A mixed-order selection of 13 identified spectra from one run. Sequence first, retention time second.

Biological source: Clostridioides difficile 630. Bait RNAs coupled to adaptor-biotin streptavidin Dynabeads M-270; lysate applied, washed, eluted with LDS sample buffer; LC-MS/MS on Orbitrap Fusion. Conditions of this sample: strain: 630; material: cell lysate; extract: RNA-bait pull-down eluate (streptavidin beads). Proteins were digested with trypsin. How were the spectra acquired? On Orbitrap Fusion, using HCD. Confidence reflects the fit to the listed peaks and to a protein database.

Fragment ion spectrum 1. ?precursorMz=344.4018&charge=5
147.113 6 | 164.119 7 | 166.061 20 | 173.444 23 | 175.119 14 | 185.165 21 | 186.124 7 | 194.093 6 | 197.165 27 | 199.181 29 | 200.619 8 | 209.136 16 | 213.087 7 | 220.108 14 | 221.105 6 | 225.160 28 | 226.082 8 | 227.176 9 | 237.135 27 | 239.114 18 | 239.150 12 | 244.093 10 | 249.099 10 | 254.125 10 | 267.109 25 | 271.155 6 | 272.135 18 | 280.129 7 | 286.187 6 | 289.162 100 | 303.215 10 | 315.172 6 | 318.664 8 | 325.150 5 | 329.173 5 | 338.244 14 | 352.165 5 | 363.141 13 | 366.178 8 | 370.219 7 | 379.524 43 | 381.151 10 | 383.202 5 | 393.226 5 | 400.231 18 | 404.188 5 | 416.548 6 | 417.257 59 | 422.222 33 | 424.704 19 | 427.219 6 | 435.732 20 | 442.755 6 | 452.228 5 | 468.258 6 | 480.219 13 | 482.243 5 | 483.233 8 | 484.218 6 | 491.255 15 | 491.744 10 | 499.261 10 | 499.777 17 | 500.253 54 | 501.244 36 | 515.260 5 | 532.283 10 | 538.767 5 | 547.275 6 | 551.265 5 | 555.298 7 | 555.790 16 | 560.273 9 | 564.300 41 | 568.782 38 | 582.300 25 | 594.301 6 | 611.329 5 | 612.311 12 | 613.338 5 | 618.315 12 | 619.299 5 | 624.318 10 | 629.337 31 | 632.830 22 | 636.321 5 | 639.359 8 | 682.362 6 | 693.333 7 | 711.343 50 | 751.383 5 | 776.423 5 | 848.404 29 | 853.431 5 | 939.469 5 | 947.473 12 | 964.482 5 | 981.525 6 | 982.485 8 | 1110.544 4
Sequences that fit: {"KLIVHENVRPDNRK": 0.99}
Fragment annotation:
147.113 y1
303.215 y2
417.257 y3
532.283 y4
629.337 y5
315.172 y5++
393.226 y6++
442.755 y7++
499.777 y8++
564.300 y9++
632.830 y10++
422.222 y10+++
682.362 y11++
286.187 y2-NH3
400.231 y3-NH3
200.619 y3-NH3++
515.260 y4-NH3
611.329 y5-H2O
612.311 y5-NH3
981.525 y8-NH3
555.298 y9-H2O++
555.790 y9-NH3++
624.318 y10-NH3++
225.160 b2-NH3
338.244 b3-NH3
363.141 int HEN-H2O
366.178 int VHE
370.219 int NVR
381.151 int HEN
468.258 int VRPD
480.219 int VHEN
483.233 int RPDN
499.261 int ENVR
Retention time: 16.1 min

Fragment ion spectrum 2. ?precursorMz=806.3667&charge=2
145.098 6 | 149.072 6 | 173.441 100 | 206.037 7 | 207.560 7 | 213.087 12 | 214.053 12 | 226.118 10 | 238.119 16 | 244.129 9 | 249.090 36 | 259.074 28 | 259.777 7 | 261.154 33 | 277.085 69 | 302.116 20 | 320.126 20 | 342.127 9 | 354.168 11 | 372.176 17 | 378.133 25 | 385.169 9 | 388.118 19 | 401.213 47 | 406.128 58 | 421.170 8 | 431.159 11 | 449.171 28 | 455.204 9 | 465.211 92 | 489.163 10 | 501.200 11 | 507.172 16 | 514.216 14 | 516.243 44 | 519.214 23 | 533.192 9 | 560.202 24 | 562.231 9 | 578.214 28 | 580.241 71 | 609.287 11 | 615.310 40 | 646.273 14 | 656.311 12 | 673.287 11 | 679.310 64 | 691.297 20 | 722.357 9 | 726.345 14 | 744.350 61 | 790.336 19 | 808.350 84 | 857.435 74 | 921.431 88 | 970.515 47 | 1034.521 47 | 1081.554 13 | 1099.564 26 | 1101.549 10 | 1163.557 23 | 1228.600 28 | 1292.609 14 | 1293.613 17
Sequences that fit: {"ATM(+15.99)EELLEVDGM(+15.99)NK": 0.99}
Fragment annotation:
261.154 y2
465.211 y4
580.241 y5
679.310 y6
808.350 y7
921.431 y8
1034.521 y9
1163.557 y10
1292.609 y11
320.126 b3
449.171 b4
578.214 b5
691.297 b6
244.129 y2-NH3
401.213 y4-CH4SO
516.243 y5-CH4SO
562.231 y5-H2O
615.310 y6-CH4SO
744.350 y7-CH4SO
790.336 y7-H2O
857.435 y8-CH4SO
970.515 y9-CH4SO
1099.564 y10-CH4SO
1228.600 y11-CH4SO
302.116 b3-H2O
385.169 b4-CH4SO
431.159 b4-H2O
514.216 b5-CH4SO
560.202 b5-H2O
673.287 b6-H2O
145.098 a2
249.090 int TM(+15.99)
259.074 int M(+15.99)E-H2O
277.085 int M(+15.99)E
354.168 int EEL-H2O
372.176 int EEL
378.133 int TM(+15.99)E
388.118 int M(+15.99)EE-H2O
406.128 int M(+15.99)EE
507.172 int TM(+15.99)EE
519.214 int M(+15.99)EEL
1293.613 y11 iso1
Retention time: 26.0 min

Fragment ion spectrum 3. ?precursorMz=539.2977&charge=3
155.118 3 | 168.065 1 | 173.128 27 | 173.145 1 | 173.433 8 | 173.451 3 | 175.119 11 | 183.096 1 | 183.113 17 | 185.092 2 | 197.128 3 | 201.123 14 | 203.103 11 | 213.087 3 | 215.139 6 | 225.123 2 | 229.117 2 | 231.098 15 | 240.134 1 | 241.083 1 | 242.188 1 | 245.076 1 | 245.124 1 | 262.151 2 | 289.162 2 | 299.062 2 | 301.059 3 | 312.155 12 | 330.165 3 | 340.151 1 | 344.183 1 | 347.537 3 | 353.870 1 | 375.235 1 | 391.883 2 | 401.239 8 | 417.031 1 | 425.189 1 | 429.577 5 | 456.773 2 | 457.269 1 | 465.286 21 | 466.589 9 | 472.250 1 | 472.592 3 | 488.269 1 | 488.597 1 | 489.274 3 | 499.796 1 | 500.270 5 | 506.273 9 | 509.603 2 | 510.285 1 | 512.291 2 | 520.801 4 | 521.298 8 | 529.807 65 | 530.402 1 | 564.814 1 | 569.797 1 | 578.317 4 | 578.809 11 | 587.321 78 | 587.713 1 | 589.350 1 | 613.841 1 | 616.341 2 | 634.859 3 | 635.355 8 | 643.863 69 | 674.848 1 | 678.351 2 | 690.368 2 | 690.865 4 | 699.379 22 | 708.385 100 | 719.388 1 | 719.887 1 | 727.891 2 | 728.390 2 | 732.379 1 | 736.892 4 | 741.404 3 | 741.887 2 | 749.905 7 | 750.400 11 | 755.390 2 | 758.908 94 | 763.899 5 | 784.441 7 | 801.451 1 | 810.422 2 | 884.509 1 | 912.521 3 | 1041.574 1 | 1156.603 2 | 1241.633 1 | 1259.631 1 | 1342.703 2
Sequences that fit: {"VTEIDEKGRVNLSR": 0.99}
Fragment annotation:
175.119 y1
262.151 y2
375.235 y3
489.274 y4
401.239 y7++
465.286 y8++
529.807 y9++
587.321 y10++
643.863 y11++
429.577 y11+++
708.385 y12++
472.592 y12+++
758.908 y13++
506.273 y13+++
201.123 b2
330.165 b3
245.124 y2-NH3
472.250 y4-NH3
784.441 y7-NH3
456.773 y8-NH3++
1041.574 y9-NH3
520.801 y9-H2O++
521.298 y9-NH3++
1156.603 y10-NH3
578.317 y10-H2O++
578.809 y10-NH3++
634.859 y11-H2O++
635.355 y11-NH3++
699.379 y12-H2O++
749.905 y13-H2O++
750.400 y13-NH3++
183.113 b2-H2O
312.155 b3-H2O
173.128 a2
203.103 int TE-CO
213.087 int TE-H2O
229.117 int ID
231.098 int TE
245.076 int DE
344.183 int TEI
Retention time: 20.2 min

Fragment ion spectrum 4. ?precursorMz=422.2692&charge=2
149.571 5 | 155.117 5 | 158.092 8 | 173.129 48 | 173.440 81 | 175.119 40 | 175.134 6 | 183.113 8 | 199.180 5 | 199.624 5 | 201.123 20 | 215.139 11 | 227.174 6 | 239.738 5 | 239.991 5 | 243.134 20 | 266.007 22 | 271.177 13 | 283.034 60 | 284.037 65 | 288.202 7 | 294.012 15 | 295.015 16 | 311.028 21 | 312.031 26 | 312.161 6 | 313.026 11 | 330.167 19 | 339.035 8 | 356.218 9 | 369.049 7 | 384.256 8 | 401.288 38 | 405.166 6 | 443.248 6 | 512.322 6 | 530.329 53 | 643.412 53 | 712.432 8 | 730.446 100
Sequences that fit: {"LSLELLR": 0.99}
Fragment annotation:
175.119 y1
288.202 y2
401.288 y3
530.329 y4
643.412 y5
730.446 y6
201.123 b2
443.248 b4
158.092 y1-NH3
271.177 y2-NH3
384.256 y3-NH3
512.322 y4-H2O
712.432 y6-H2O
183.113 b2-H2O
173.129 a2
199.180 int LL-CO
215.139 int LE-CO
227.174 int LL
243.134 int LE
330.167 int SLE
356.218 int LEL
Retention time: 32.0 min

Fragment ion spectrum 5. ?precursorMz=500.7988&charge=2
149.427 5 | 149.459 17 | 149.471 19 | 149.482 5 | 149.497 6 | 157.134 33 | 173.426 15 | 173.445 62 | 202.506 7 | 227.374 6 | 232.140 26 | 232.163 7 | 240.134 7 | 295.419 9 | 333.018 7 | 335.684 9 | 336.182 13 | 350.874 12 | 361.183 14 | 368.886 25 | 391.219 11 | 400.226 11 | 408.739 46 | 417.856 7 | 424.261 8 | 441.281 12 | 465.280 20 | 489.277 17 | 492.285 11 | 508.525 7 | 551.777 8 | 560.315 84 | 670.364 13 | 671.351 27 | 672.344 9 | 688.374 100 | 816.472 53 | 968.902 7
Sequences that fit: {"ALKQAKEGR": 0.99}
Fragment annotation:
232.140 y2
361.183 y3
489.277 y4
560.315 y5
688.374 y6
816.472 y7
408.739 y7++
465.280 y8++
441.281 b4
670.364 y6-H2O
671.351 y6-NH3
335.684 y6-H2O++
336.182 y6-NH3++
400.226 y7-NH3++
424.261 b4-NH3
157.134 a2
492.285 parent-NH3++
Retention time: 10.6 min

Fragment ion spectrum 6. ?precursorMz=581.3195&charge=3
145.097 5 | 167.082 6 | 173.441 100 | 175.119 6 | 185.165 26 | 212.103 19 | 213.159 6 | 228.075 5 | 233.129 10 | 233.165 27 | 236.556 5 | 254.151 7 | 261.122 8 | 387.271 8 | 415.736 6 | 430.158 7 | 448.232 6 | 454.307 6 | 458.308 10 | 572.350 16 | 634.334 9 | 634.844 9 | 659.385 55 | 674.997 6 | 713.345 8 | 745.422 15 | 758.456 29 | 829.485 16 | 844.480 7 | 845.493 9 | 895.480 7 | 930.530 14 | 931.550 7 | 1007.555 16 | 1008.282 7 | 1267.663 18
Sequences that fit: {"VIGQDEAVTAVSNAVIR": 0.99}
Fragment annotation:
175.119 y1
387.271 y3
458.308 y4
572.350 y5
659.385 y6
758.456 y7
829.485 y8
930.530 y9
213.159 b2
713.345 b7
185.165 a2
430.158 int GQDE
Retention time: 30.4 min

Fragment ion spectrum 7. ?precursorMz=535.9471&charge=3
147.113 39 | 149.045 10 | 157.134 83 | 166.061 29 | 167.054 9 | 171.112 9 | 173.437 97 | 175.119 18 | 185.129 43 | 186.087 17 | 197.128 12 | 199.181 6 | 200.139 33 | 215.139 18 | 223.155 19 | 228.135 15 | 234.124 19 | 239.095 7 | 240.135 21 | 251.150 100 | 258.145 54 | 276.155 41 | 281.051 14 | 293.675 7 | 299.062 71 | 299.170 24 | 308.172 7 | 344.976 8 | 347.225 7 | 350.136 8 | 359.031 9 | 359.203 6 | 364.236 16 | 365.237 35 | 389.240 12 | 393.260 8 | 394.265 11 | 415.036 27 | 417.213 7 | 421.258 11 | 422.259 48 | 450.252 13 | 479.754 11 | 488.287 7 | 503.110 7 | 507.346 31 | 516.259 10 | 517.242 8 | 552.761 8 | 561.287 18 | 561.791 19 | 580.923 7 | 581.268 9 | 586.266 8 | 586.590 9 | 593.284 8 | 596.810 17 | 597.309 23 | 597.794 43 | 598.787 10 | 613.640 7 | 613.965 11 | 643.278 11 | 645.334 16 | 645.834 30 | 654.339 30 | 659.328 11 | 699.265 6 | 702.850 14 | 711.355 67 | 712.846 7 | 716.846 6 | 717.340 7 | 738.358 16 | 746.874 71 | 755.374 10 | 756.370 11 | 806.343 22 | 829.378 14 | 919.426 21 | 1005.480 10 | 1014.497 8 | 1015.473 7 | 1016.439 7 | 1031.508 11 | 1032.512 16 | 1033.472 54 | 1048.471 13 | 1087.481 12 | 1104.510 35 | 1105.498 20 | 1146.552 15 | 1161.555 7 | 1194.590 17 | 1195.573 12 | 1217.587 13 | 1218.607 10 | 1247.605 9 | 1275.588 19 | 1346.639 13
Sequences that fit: {"LANLYNRENEIEK": 0.99}
Fragment annotation:
147.113 y1
276.155 y2
389.240 y3
1031.508 y8
516.259 y8++
597.794 y9++
654.339 y10++
711.355 y11++
746.874 y12++
185.129 b2
299.170 b3
1217.587 b10
258.145 y2-H2O
645.334 y10-H2O++
738.358 y12-NH3++
157.134 a2
Retention time: 22.5 min

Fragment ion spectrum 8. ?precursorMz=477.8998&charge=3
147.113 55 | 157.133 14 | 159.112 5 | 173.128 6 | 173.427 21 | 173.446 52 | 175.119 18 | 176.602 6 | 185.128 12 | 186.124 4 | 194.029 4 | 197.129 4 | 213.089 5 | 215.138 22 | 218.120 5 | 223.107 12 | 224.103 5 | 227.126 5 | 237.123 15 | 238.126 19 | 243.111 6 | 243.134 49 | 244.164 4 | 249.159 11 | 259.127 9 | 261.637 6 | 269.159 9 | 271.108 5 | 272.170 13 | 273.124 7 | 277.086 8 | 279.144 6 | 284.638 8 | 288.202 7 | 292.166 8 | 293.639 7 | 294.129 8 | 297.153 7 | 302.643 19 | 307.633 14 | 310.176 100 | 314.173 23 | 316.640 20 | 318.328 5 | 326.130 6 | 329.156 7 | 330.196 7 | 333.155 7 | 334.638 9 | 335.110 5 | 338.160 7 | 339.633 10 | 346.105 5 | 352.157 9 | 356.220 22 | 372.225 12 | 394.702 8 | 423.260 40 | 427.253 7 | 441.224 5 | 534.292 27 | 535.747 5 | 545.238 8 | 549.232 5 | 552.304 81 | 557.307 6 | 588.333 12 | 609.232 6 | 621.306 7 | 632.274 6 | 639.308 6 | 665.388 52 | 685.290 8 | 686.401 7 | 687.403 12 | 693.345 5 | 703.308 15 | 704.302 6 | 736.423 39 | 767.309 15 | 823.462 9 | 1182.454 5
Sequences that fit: {"M(+15.99)GKM(+15.99)ESAIELYK": 0.99}
Fragment annotation:
147.113 y1
310.176 y2
423.260 y3
552.304 y4
665.388 y5
736.423 y6
823.462 y7
333.155 b3
609.232 b5
767.309 b7
292.166 y2-H2O
534.292 y4-H2O
269.159 b3-CH4SO
545.238 b5-CH4SO
632.274 b6-CH4SO
339.633 b6-H2O++
703.308 b7-CH4SO
314.173 int AIE
356.220 int IEL
427.253 int AIEL
Retention time: 23.0 min

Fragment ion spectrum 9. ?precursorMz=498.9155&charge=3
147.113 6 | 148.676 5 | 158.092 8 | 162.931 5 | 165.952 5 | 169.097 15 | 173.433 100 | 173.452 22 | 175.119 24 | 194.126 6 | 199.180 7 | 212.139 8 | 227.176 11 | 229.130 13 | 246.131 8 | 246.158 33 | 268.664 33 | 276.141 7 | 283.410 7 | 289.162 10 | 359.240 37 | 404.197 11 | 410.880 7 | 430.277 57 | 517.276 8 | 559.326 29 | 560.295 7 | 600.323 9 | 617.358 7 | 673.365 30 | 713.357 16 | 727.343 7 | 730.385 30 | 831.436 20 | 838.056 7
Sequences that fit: {"M(+15.99)KQLM(+15.99)TGNEAIAR": 0.90}
Fragment annotation:
175.119 y1
246.158 y2
359.240 y3
430.277 y4
559.326 y5
673.365 y6
730.385 y7
831.436 y8
276.141 b2
404.197 b3
517.276 b4
158.092 y1-NH3
229.130 y2-NH3
713.357 y7-NH3
212.139 b2-CH4SO
Retention time: 18.5 min

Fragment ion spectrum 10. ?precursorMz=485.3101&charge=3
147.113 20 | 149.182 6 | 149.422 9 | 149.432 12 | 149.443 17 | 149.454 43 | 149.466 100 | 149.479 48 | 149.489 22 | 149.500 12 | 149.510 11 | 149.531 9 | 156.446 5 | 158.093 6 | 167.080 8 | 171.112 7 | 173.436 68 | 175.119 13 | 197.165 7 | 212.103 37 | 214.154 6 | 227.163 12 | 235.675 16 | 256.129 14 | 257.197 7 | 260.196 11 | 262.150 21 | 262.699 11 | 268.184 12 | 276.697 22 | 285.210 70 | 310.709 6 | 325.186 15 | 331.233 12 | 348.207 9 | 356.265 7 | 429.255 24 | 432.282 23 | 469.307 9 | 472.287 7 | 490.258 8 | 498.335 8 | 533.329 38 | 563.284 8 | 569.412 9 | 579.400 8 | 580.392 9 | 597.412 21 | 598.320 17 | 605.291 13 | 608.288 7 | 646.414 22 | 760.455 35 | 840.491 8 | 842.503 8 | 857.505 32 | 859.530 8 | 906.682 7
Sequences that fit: {"KKQLVPNLTTAIK": 0.99}
Fragment annotation:
147.113 y1
260.196 y2
331.233 y3
432.282 y4
533.329 y5
646.414 y6
760.455 y7
857.505 y8
429.255 y8++
257.197 b2
498.335 b4
597.412 b5
840.491 y8-NH3
579.400 b5-H2O
569.412 a5
325.186 int PNL
598.320 int PNLTTA
Retention time: 24.5 min

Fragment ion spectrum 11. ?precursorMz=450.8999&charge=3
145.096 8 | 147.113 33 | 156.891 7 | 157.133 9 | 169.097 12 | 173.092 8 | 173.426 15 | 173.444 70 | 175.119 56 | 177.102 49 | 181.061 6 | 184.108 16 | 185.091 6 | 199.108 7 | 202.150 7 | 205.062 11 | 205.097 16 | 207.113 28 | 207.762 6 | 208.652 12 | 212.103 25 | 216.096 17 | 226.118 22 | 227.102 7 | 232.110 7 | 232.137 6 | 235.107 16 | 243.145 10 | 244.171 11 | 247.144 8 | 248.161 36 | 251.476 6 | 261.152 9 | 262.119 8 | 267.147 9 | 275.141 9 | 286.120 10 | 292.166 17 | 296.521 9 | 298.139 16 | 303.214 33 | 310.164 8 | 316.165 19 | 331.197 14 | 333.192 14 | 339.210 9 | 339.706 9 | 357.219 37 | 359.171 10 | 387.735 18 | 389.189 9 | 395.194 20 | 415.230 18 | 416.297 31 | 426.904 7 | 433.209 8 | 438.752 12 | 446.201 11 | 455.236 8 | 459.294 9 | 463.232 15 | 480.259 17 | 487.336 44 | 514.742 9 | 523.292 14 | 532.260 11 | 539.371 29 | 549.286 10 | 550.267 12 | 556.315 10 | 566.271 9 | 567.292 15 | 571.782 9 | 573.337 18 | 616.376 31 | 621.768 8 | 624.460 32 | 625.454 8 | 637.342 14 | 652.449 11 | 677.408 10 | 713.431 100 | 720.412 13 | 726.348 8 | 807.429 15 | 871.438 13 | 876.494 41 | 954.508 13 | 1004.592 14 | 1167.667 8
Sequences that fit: {"KGFFSFNKM(+15.99)TK": 0.99}
Fragment annotation:
147.113 y1
248.161 y2
395.194 y3
523.292 y4
637.342 y5
871.438 y7
333.192 b3
480.259 b4
567.292 b5
331.197 y3-CH4SO
459.294 y4-CH4SO
573.337 y5-CH4SO
310.164 y5-H2O++
954.508 y8-CH4SO
169.097 b2-NH3
316.165 b3-NH3
463.232 b4-NH3
549.286 b5-H2O
550.267 b5-NH3
275.141 b5-H2O++
Retention time: 23.8 min

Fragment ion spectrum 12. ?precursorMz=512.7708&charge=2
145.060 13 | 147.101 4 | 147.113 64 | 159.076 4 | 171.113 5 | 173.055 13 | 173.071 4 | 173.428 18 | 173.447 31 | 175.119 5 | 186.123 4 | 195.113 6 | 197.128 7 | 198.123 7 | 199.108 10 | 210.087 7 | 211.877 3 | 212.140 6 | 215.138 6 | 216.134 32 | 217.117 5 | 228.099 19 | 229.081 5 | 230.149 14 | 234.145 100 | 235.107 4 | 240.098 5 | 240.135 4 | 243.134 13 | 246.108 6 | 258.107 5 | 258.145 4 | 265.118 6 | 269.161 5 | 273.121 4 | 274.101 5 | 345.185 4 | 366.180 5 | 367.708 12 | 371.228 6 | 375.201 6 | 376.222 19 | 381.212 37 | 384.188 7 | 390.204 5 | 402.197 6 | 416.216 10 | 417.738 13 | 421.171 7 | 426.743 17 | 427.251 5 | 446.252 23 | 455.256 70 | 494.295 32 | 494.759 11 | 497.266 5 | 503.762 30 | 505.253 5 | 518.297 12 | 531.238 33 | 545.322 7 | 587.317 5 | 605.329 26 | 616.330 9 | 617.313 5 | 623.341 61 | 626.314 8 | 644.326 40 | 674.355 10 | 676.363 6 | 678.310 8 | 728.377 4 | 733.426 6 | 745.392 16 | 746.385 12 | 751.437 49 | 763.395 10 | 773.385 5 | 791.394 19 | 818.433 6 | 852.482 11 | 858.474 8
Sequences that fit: {"DGTKELFSK": 0.99}
Fragment annotation:
147.113 y1
234.145 y2
381.212 y3
494.295 y4
623.341 y5
751.437 y6
376.222 y6++
852.482 y7
426.743 y7++
455.256 y8++
173.055 b2
274.101 b3
402.197 b4
531.238 b5
644.326 b6
791.394 b7
216.134 y2-H2O
217.117 y2-NH3
605.329 y5-H2O
733.426 y6-H2O
367.708 y6-NH3++
417.738 y7-H2O++
446.252 y8-H2O++
384.188 b4-H2O
626.314 b6-H2O
773.385 b7-H2O
145.060 a2
246.108 a3
616.330 a6
763.395 a7
503.762 parent-H2O++
159.076 int GT
212.140 int TK-H2O
215.138 int EL-CO
230.149 int TK
235.107 int FS
240.135 int KE-H2O
243.134 int EL
258.145 int KE
371.228 int KEL
390.204 int ELF
416.216 int GTKE
518.297 int KELF
Retention time: 22.1 min

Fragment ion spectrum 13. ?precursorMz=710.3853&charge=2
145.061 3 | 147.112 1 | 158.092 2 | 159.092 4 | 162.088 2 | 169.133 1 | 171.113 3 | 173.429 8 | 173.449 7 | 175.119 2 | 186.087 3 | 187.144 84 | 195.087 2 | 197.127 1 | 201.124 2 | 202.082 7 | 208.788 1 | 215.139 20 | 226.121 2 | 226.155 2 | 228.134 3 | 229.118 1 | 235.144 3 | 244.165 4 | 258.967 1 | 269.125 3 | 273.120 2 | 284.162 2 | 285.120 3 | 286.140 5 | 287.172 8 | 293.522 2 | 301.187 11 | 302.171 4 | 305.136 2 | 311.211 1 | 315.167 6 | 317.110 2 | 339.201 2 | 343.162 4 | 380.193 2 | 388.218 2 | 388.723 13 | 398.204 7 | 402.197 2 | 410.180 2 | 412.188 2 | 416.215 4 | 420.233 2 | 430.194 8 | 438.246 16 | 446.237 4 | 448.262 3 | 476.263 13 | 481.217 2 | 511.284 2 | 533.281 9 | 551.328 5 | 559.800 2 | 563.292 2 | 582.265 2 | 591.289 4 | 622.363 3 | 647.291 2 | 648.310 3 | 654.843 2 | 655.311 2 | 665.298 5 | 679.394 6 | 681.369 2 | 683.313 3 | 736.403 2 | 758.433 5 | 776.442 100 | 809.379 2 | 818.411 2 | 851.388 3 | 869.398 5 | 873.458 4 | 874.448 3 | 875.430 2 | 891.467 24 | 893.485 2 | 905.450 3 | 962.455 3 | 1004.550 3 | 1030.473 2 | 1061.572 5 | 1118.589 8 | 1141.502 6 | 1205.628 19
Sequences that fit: {"TLSGGIDPGALHGPK": 0.99}
Fragment annotation:
147.112 y1
244.165 y2
301.187 y3
438.246 y4
551.328 y5
622.363 y6
679.394 y7
776.442 y8
388.723 y8++
891.467 y9
446.237 y9++
1004.550 y10
1061.572 y11
1118.589 y12
559.800 y12++
1205.628 y13
215.139 b2
302.171 b3
416.215 b5
226.155 y2-H2O
420.233 y4-H2O
873.458 y9-H2O
874.448 y9-NH3
197.127 b2-H2O
284.162 b3-H2O
398.204 b5-H2O
511.284 b6-H2O
187.144 a2
388.218 a5
145.061 int SG
171.113 int GI
195.087 int HG
201.124 int LS
202.082 int SGG
226.121 int PGA
228.134 int GGI
229.118 int ID
286.140 int GID
315.167 int LSGG
339.201 int PGAL
343.162 int GGID
476.263 int PGALH
533.281 int PGALHG
Retention time: 24.6 min